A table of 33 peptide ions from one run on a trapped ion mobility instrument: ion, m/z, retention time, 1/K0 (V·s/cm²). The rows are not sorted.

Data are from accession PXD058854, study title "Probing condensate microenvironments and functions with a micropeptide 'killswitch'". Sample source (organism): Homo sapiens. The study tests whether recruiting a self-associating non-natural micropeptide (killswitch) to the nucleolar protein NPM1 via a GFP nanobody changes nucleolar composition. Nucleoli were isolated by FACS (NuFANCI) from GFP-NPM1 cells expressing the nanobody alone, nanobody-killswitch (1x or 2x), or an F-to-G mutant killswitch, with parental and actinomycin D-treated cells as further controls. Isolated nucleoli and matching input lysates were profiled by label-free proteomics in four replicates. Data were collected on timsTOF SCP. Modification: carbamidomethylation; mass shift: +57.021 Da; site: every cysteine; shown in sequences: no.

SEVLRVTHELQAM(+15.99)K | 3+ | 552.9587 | 29.8 min | 0.803
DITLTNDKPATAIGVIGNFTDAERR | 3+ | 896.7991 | 45.1 min | 1.140
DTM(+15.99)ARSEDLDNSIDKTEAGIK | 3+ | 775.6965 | 28.1 min | 1.021
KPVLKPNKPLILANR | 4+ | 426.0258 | 22.4 min | 0.798
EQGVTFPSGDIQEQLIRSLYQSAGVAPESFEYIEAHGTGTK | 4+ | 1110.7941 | 61.4 min | 1.252
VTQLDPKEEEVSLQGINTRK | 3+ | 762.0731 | 30.2 min | 1.039
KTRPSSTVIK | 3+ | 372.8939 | 11.0 min | 0.729
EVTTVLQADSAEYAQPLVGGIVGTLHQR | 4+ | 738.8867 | 53.6 min | 1.001
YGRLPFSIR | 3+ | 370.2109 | 34.6 min | 0.670
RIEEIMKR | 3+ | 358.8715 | 15.3 min | 0.694
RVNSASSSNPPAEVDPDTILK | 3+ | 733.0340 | 32.5 min | 0.915
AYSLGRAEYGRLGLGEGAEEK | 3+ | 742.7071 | 30.3 min | 0.974
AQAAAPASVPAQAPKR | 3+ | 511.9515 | 15.6 min | 0.846
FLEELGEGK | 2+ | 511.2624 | 29.2 min | 0.832
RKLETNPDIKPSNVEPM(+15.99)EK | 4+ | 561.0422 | 20.7 min | 0.895
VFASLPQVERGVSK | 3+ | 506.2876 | 31.7 min | 0.820
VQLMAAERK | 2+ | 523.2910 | 16.3 min | 0.881
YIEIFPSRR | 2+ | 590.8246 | 31.6 min | 0.932
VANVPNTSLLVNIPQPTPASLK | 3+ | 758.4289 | 48.5 min | 0.912
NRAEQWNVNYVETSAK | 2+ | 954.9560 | 27.7 min | 1.142
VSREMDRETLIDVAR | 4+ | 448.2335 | 27.1 min | 0.770
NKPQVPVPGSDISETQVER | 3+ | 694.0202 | 28.1 min | 0.896
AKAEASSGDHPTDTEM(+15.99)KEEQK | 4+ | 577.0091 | 10.6 min | 0.857
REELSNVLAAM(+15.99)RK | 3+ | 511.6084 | 33.0 min | 0.819
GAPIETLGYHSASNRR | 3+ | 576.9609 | 20.0 min | 0.855
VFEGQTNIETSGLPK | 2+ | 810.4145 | 31.3 min | 1.076
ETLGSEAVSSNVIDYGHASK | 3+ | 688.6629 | 30.7 min | 0.917
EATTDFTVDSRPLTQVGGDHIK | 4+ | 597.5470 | 33.0 min | 0.861
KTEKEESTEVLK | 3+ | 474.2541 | 12.0 min | 0.816
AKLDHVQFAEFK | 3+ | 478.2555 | 28.6 min | 0.830
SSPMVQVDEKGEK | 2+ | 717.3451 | 16.2 min | 1.029
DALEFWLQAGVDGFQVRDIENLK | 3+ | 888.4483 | 62.1 min | 1.103
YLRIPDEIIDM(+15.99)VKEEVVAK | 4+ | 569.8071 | 51.4 min | 0.825